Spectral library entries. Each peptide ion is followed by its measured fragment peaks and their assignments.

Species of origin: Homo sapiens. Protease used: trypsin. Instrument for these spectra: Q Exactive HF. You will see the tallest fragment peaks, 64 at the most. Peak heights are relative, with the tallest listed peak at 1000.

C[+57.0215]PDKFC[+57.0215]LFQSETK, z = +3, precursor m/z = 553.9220
1. 116.016 <105>
2. 120.081 <830> "imm. F"
3. 129.102 <529> "y1-H2O"
4. 130.086 <183> "y1-NH3"
5. 133.043 <455> "a1"
6. 136.075 <218>
7. 143.117 <139>
8. 147.112 <217> "y1"
9. 157.133 <134>
10. 159.091 <67>
11. 159.113 <246>
12. 165.102 <70>
13. 171.112 <75>
14. 171.149 <56>
15. 173.129 <59>
16. 175.119 <352>
17. 187.108 <104>
18. 187.144 <393>
19. 215.139 <129>
20. 217.327 <108>
21. 219.149 <61>
22. 226.118 <99>
23. 230.149 <86> "y2-H2O"
24. 245.125 <100>
25. 248.160 <422> "y2"
26. 276.134 <95>
27. 341.182 <72> "int. PDK"
28. 359.192 <62> "y3-H2O"
29. 390.663 <57>
30. 423.235 <66>
31. 425.212 <151>
32. 464.232 <245> "y4"
33. 536.245 <308>
34. 537.236 <104>
35. 574.281 <122> "y5-H2O"
36. 575.270 <168> "y5-NH3"
37. 583.264 <117>
38. 592.298 <186> "y5"
39. 593.293 <76>
40. 613.241 <56>
41. 615.276 <86>
42. 631.254 <84> "b5-NH3"
43. 633.263 <86> "b10-H2O 2+"
44. 636.292 <63>
45. 648.275 <73> "b5"
46. 654.294 <172>
47. 721.349 <57> "y6-H2O"
48. 739.356 <440> "y6"
49. 745.398 <1000>
50. 764.359 <229>
51. 765.348 <80>
52. 783.346 <271>
53. 791.282 <113> "b6-NH3"
54. 801.367 <284>
55. 808.303 <75> "b6"
56. 852.441 <116> "y7"
57. 893.486 <207>
58. 894.466 <95>
59. 896.424 <57>
60. 908.430 <86>
61. 921.392 <78> "b7"
62. 932.512 <60>
63. 1012.474 <87> "y8"
64. 1159.527 <67> "y9"
Certainty: 0.99